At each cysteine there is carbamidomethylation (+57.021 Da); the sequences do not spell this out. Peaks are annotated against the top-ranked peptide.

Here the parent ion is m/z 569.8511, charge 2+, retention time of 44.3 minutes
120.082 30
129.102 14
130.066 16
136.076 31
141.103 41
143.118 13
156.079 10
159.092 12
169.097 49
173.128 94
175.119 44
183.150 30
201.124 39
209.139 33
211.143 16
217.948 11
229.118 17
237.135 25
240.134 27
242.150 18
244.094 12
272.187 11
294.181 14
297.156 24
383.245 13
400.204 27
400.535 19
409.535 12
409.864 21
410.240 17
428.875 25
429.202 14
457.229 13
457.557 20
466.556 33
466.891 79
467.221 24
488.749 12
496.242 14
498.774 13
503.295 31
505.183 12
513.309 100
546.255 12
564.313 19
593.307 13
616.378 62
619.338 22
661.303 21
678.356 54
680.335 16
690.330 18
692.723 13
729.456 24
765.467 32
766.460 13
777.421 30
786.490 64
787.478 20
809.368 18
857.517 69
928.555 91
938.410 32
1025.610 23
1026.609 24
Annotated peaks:
m/z 175.119: y1+ +R
m/z 503.295: y5+
m/z 616.378: y6+ +I
m/z 729.456: y7+ +I
m/z 786.490: y8+ +G
m/z 857.517: y9+ +A
m/z 928.555: y10+ +A
m/z 1025.610: y11+ +P
m/z 513.309: y11++
m/z 211.143: b2+ +IP
m/z 410.240: b5+ +AAG
m/z 183.150: a2+
m/z 240.134: int PAA
m/z 242.150: int AGI
m/z 297.156: int PAAG
m/z 1026.609: y11+ 13C
Suggested sequence: IPAAGIITGIGR
How sure: firm, 99%
Modified residues: none; Chemical formula: C51H91N15O14; Monoisotopic mass: 1137.6870 Da; Precursor mass error: +0.6 ppm; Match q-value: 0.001; Species: Legionella pneumophila; Measured neutral mass: 1137.688 Da; Order not fixed by the main ion series: T8-G11

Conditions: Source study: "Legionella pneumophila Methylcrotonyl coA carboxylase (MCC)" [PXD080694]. Organisms in this study: Legionella pneumophila subsp. pneumophila and Legionella pneumophila subsp. pneumophila str. Philadelphia 1. Cleaved with trypsin. Mass spectrometer used: Orbitrap Exploris 240.